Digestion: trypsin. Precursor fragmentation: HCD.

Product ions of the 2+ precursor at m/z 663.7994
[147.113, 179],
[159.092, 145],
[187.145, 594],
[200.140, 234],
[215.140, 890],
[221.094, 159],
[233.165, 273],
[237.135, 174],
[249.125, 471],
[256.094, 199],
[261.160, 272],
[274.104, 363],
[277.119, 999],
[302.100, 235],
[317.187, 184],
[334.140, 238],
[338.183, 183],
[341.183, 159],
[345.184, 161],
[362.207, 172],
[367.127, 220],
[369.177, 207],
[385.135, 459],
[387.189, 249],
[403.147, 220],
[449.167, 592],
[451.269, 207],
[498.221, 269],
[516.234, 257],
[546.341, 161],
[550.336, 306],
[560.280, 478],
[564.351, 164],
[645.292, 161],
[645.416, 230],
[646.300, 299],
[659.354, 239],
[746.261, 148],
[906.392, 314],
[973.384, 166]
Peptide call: YGSIMEGPDTEK, probability 50% / other, probability 50%
Precursor neutral mass: 1325.584 Da
What each peak is:
y1 +K: 147.113
y6: 646.300
y8 +ME: 906.392
b2 +YG: 221.094